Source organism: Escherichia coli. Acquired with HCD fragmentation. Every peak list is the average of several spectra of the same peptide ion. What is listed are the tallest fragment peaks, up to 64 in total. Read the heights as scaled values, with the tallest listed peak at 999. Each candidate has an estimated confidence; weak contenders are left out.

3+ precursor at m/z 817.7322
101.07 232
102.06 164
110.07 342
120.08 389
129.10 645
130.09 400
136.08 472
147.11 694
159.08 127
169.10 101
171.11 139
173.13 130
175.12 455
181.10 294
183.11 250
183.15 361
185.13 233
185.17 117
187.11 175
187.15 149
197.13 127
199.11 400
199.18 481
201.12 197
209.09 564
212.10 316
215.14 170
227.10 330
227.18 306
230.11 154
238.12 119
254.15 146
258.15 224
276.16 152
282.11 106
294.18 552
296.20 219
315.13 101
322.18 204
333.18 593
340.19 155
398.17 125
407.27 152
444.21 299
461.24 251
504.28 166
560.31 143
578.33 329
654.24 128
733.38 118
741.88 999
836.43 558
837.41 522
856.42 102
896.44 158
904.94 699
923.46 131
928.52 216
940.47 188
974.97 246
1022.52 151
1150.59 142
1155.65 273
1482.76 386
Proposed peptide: EPILC[+15.9949]APNDPDDARPLSAVQGEK
Confidence in the match: 0.75
Competing matches: EPIIC[+15.9949]APNDPDDARPLSAVQGEK 0.20
Ions assigned for the first candidate:
  101.07 immonium Q
  102.06 a1
  129.10 y1-H2O
  130.09 y1-NH3
  147.11 y1
  159.08 internal SA
  169.10 internal AP
  171.11 internal AV
  173.13 internal LS-CO
  183.11 internal LS-H2O
  199.11 a2
  199.18 internal IL-CO
  201.12 internal LS
  209.09 b2-H2O
  212.10 internal PN
  227.10 b2
  227.18 internal IL
  258.15 y2-H2O
  276.16 y2
  315.13 internal QGE
  322.18 b3-H2O
  333.18 y3
  340.19 b3
  398.17 internal APND
  444.21 y4-NH3
  461.24 y4
  560.31 y5
  578.33 y11^2
  654.24 internal PNDPDD
  733.38 y14-NH3^2
  741.88 y14^2
  856.42 y16^2
  896.44 y17-NH3^2
  904.94 y17^2
  928.52 y9
  940.47 y18^2
  1155.65 y11
  1482.76 y14